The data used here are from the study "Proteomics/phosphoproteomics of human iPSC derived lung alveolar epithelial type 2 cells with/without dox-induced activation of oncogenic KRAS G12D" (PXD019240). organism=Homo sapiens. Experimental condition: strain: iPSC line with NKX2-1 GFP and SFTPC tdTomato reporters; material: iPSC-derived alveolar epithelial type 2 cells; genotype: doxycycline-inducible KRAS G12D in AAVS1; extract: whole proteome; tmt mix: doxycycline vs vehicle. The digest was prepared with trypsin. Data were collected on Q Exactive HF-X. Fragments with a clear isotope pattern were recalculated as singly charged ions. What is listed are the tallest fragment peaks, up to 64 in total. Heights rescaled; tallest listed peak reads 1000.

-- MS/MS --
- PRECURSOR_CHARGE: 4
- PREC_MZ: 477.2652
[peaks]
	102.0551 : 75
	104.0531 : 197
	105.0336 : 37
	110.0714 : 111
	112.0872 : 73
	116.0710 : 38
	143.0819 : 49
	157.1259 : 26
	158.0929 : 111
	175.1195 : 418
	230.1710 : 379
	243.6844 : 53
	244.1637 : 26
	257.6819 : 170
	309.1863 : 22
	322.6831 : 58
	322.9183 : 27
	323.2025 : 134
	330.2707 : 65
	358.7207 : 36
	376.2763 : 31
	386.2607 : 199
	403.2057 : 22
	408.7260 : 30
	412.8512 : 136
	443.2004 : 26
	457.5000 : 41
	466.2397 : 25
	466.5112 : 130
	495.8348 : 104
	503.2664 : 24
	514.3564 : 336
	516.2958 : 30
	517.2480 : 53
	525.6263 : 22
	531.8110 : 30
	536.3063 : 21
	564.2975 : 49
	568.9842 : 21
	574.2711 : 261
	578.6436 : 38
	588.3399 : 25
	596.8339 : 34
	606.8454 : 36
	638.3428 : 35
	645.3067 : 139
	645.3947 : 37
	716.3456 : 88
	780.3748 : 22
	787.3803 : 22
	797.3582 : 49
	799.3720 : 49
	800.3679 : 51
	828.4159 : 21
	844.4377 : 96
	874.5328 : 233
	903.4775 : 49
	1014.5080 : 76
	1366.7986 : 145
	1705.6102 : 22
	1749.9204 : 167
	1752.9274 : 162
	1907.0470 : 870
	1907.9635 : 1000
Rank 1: [TMT6plex]-REEAESTPSK[TMT6plex]SAR 90%
PTMs: a TMT 6/10/11-plex tag on the N-terminus and a TMT 6/10/11-plex tag on K10
Theoretical neutral mass: 1905.0321 Da
Precursor mass error: -0.2 ppm
Explained intensity: 22%
Backbone bonds with an ion: 5 of 12
Species: Homo sapiens
Stretches of unproven order: R1-E3, A4-E5, P8-A12
Peaks accounted for: [(102.0551, "imm. E"), (112.0872, "imm. R-NH3"), (158.0929, "y(1)-NH3"), (175.1195, "y(1)"), (230.1710, "tag ion"), (322.6831, "b(3)^2"), (466.2397, "b(6)^2"), (531.8110, "y(8)^2"), (844.4377, "b(5)"), (874.5328, "y(6)"), (1014.5080, "b(7)-H2O")]